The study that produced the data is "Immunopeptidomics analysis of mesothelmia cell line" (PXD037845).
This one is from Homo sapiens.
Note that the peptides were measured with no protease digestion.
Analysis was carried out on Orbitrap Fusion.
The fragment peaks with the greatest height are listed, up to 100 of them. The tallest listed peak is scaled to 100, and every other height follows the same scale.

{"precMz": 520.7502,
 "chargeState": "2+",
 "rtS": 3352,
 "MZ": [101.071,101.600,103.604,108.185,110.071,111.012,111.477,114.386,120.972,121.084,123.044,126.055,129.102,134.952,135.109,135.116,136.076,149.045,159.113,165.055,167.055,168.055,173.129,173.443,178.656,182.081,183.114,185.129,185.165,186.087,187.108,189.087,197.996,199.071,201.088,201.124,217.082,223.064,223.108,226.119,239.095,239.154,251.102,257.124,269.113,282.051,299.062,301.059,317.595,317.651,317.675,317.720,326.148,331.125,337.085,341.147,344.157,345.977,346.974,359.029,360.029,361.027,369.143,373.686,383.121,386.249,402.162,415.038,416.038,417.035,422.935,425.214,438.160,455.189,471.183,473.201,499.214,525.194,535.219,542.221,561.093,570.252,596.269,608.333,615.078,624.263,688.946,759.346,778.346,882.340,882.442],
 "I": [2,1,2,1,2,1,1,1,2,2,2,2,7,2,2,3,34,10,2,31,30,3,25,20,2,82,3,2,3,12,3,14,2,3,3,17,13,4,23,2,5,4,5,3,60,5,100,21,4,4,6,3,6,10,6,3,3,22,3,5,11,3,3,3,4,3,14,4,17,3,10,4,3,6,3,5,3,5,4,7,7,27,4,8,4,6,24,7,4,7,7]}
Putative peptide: SENAASVISY (99%)
PTMs: none
Elemental formula: C44H69N11O18
Error: +3.5 ppm
Share of listed intensity explained: 30%
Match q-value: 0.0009
From protein: Zinc finger and BTB domain-containing protein 38 (ZBTB38, Q8NAP3)
Protein positions: 700-709
Species: Homo sapiens
Measured neutral mass: 1039.486 Da
Order taken from the database: S1-E2, S6-I8
Fragment annotation: 136.076 is Imm-Y; 182.081 is y1; 189.087 is a2; 199.071 is b2-H2O; 217.082 is b2; 251.102 is y2-H2O; 257.124 is internal NAA; 269.113 is y2; 331.125 is b3; 344.157 is internal NAAS; 402.162 is b4; 455.189 is b5-H2O; 473.201 is b5; 542.221 is b6-H2O